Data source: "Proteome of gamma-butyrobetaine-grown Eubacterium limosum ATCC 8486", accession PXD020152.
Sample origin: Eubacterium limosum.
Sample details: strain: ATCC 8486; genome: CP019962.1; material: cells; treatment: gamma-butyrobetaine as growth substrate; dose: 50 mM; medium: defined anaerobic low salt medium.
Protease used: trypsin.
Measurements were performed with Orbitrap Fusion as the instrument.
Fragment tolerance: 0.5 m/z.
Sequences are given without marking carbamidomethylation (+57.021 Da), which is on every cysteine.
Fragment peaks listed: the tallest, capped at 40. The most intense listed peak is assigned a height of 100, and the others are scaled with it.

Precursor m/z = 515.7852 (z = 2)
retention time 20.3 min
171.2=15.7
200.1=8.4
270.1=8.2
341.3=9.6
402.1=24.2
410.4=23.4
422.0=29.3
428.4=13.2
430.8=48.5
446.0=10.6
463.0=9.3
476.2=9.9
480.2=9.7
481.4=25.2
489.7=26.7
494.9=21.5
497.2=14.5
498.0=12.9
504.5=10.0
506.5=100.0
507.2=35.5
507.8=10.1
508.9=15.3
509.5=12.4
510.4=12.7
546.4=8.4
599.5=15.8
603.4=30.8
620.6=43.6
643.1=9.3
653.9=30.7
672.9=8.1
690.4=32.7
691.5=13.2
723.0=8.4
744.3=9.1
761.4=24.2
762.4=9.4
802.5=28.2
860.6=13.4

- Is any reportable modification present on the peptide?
  No.

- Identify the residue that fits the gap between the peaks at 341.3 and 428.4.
  The match is serine (S): gap 87.1, residue mass 87.0.

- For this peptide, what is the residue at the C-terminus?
  Arginine (R).

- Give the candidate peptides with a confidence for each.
  VAVASGGSNIR, 99%

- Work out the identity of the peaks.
  506.5,p-H2O++
430.8,y9++
690.4,y7
603.4,y6
761.4,y8
410.4,b5-H2O
171.2,b2
860.6,y9
691.5,y7 isotope
428.4,b5
341.3,b4
762.4,y8 isotope
546.4,y5

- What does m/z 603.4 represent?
  That's y6 at m/z 603.4, in other words the last 6 residues (GGSNIR), charge 1+.

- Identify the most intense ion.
  Identity of m/z 506.5: p-H2O++ - the whole peptide after loss of water.